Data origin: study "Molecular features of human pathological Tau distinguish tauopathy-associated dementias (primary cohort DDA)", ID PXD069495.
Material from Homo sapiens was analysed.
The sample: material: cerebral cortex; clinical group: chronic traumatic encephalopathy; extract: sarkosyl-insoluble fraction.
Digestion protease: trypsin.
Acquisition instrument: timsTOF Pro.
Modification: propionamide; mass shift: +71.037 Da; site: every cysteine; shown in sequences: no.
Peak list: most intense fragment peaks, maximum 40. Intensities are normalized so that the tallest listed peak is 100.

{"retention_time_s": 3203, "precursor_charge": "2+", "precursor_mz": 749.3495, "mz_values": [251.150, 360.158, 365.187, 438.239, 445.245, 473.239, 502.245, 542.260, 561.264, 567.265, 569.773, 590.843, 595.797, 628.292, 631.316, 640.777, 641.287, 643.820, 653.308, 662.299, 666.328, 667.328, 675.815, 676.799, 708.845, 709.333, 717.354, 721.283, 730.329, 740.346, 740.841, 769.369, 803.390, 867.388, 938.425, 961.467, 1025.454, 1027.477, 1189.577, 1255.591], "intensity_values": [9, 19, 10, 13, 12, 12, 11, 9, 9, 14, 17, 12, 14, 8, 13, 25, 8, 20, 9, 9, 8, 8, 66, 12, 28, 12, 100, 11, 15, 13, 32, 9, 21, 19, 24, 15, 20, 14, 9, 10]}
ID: EVVSSGVTGAMDM(+15.99)AK
Match confidence: 55%
Not ruled out: EVVSSGVTGAM(+15.99)DMAK, probability 5%
The site of the modification is ambiguous.
Peak identities, assuming the first: 365.187: y3, 502.245: b5, 675.815: y14-H2O 2+, 717.354: precursor-CH4SO 2+, 740.346: precursor-H2O 2+, 740.841: precursor-NH3 2+